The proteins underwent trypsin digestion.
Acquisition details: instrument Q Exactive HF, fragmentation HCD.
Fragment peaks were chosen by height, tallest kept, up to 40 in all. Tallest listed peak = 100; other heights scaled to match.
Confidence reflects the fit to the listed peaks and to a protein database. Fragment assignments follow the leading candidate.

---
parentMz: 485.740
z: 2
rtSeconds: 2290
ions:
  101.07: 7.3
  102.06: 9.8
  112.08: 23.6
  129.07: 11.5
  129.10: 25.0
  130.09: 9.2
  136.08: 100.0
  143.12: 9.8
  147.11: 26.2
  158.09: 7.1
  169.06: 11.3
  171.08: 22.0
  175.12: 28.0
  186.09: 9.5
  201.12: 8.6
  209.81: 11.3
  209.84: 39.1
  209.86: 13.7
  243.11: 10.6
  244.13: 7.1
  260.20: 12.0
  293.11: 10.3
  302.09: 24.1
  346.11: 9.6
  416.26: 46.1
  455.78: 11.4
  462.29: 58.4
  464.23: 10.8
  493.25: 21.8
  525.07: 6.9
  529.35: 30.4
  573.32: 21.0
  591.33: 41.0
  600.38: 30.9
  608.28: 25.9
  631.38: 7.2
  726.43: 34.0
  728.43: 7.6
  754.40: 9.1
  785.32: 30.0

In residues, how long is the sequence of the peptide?
The peptide is 8 residues long.

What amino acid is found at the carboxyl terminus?
Residue: lysine (K).

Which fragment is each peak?
102.06 [a1] | 129.10 [y1-H2O] | 130.09 [y1-NH3] | 136.08 [immonium Y] | 147.11 [y1] | 260.20 [y2] | 462.29 [y4] | 573.32 [y5-H2O] | 591.33 [y5] | 754.40 [y6]

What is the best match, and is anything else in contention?
ESYETTLK - 99%
Likely co-fragmented peptide: GANQAIAAVR, charge 2, m/z 485.77; its peaks: 129.07 [b2] | 175.12 [y1] | 243.11 [b3] | 416.26 [y4] | 529.35 [y5] | 600.38 [y6]